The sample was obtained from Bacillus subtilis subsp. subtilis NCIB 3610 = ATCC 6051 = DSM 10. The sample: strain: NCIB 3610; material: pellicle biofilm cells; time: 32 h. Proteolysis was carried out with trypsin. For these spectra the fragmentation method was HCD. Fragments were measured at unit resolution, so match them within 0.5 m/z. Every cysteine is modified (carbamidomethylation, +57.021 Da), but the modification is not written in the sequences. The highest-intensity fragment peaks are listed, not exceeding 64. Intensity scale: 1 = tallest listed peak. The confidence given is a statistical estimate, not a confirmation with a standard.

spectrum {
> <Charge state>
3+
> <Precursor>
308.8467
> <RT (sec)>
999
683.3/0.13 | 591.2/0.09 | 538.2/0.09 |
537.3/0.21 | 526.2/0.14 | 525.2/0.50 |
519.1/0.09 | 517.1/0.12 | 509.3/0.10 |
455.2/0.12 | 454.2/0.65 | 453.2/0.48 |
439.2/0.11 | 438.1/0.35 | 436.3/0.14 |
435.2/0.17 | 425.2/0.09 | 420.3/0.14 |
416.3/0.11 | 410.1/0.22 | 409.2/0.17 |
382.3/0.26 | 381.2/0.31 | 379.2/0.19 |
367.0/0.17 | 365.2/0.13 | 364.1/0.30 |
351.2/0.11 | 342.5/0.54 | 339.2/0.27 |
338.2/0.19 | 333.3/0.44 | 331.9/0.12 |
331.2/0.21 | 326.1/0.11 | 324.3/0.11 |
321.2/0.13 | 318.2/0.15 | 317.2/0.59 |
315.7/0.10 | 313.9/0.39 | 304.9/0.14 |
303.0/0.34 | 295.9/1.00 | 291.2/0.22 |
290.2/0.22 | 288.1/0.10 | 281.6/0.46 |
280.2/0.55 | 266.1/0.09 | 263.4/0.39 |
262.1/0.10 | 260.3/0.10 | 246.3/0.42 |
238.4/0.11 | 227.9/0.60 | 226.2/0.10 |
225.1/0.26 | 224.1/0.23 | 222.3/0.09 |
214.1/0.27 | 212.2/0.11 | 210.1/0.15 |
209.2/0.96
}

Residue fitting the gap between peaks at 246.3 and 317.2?
The observed gap, 70.9, agrees with the residue mass of alanine (A), 71.0.

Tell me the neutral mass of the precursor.
923.518 Da, i.e. (m/z − 1.00728) × 3.

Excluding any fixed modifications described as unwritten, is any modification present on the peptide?
No reportable modification.

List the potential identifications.
QLGTAHAVK
P(correct): 0.99
Alternative assignments: n/a

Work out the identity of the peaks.
454.2 is y4+, 227.9 is y4++, 317.2 is y3+, 342.5 is y7++, 525.2 is y5+, 246.3 is y2+, 313.9 is y6++, 263.4 is y5++, 303.0 is precursor-H2O+++, 214.1 is a2+, 526.2 is y5+ isotope, 304.9 is b6++ or y6-H2O++, 683.3 is y7+, 455.2 is y4+ isotope

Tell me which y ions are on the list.
y2, y3, y4, y5, y6 and y7.

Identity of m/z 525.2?
m/z 525.2 is due to y5+, that is, the last 5 residues (AHAVK), charge 1+.

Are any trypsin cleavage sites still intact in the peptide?
No missed sites.

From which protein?
Bifunctional protein GlmU (glmU, P14192), residues 76 to 84.